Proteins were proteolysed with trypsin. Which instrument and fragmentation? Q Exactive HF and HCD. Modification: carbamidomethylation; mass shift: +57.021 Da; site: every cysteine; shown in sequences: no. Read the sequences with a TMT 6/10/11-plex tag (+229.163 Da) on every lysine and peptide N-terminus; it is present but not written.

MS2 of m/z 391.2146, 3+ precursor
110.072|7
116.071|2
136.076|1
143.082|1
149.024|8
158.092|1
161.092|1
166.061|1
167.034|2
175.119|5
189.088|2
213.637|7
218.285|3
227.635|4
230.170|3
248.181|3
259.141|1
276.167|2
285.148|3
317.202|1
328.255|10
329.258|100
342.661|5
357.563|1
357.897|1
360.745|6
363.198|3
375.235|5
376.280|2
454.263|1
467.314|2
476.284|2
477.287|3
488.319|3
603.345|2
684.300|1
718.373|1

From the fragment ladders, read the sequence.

A precursor at m/z 391.2146 with charge 3+ means a neutral mass of 1170.622 Da.

y ladder, starting at 19.018 for water plus a proton, read from the C-terminus:
y1 175.119: +156.101 = R
y2 276.167: +101.048 = T
y3 375.235: +99.068 = V
y4 488.319: +113.084 = L/I
y5 603.345: +115.026 = D
y6 718.373: +115.028 = D
What is left from the last y ion to MH+: 453.26 = a gap that could be H + S, after taking off the terminal +229.16

b ions, from the N-terminus, starting at a proton (1.007):
b1 317.202: +316.195 = S with the terminal +229.16
b2 454.263: +137.061 = H

So the match is SHDDIVTR, and its mass works out to 1170.620 Da. The masses do not tell L from I, so that choice is not read from the ladders.

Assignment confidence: 99%
Peak identities: [(110.072, "H immonium"), (158.092, "y1-NH3"), (175.119, "y1"), (227.635, "b2 2+"), (230.170, "cleaved tag"), (259.141, "y2-NH3"), (276.167, "y2"), (285.148, "b3 2+"), (317.202, "b1"), (342.661, "b4 2+"), (375.235, "y3"), (454.263, "b2"), (488.319, "y4"), (603.345, "y5"), (718.373, "y6")]